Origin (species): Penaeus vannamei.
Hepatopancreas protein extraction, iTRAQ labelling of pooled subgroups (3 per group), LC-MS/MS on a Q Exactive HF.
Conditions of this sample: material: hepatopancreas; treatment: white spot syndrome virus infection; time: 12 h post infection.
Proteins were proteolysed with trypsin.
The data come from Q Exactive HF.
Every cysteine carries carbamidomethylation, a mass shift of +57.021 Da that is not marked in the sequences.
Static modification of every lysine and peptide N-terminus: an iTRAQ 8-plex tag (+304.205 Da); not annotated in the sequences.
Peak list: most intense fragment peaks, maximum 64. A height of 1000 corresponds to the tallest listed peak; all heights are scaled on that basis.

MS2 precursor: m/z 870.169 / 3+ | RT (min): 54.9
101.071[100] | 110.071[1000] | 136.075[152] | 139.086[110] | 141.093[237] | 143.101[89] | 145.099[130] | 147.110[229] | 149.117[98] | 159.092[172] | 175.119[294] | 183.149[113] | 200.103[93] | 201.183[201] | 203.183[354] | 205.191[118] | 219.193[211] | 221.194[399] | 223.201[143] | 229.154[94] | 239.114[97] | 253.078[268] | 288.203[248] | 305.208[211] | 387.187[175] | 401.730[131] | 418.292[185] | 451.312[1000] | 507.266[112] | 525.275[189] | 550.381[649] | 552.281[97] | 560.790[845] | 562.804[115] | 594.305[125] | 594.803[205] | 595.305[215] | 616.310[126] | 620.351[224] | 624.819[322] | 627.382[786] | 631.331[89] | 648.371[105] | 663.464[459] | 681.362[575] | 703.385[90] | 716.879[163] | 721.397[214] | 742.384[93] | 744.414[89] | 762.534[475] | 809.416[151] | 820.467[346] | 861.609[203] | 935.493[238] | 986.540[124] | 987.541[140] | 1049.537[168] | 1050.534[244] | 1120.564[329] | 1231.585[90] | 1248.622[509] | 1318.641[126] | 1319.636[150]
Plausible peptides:
  SDLTVDNAQIASDLVVLVK - 99%
Modified residues: only the fixed ones; Elemental formula: C101[13C]14H198N28[15N]2O37; Share of listed intensity explained: 35%; Neutral mass: 2607.485 Da; Order taken from the database: S1-D2, I10-L14
Fragment ions: 101.07: imm(Q), 305.21: intact tag, 451.31: y1, 507.27: b2, 550.38: y2, 620.35: b3, 663.46: y3, 703.39: b4-H2O, 721.40: b4, 762.53: y4, 820.47: b5, 861.61: y5, 935.49: b6, 986.54: y16-NH3++, 1049.54: b7, 1120.56: b8, 1231.59: b9-NH3, 1248.62: b9